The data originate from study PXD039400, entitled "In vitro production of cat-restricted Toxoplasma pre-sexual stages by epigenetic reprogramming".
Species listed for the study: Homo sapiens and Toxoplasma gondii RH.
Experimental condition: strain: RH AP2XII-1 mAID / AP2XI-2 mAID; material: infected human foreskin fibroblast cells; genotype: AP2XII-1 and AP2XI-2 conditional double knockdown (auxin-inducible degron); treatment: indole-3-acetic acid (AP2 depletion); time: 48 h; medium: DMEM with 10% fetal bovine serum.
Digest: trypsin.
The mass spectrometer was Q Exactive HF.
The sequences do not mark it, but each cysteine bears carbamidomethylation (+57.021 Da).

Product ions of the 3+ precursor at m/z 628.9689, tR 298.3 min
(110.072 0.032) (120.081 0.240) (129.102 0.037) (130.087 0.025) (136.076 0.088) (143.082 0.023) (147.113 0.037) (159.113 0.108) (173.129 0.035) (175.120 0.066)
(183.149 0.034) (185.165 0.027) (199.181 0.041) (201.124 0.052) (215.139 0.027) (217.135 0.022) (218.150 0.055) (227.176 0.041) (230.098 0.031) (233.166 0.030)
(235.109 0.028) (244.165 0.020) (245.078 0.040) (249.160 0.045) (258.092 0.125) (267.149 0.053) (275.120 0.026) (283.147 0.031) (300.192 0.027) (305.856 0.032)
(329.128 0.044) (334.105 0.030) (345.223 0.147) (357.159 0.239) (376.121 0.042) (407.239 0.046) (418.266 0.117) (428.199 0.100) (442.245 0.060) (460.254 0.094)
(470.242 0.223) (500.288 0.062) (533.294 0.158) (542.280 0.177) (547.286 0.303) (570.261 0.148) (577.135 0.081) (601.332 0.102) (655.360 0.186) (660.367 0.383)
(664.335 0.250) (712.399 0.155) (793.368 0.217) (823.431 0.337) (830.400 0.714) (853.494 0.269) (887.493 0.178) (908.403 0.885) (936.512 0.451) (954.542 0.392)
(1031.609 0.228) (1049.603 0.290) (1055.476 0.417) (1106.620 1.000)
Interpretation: AAAPCVIFFDEMDSIAK
Probability correct: 99%
Not ruled out: nothing close
Modifications: only the fixed ones; Theoretical neutral mass: 1883.8798 Da; Intensity explained: 35%; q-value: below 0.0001; Protein's organism: Toxoplasma gondii; Precursor neutral mass: 1883.885 Da
Peak identities: 147.11 = y1; 218.15 = y2; 418.27 = y4; 533.29 = y5; 267.15 = y5^2; 664.34 = y6; 793.37 = y7; 908.40 = y8; 1055.48 = y9; 143.08 = b2; 570.26 = b6; 129.10 = y1-H2O; 130.09 = y1-NH3; 201.12 = y2-NH3; 542.28 = a6; 329.13 = int. APC; 334.11 = int. MDS; 357.16 = int. PCV; 428.20 = int. APCV; 470.24 = int. PCVI; 120.08 = immonium F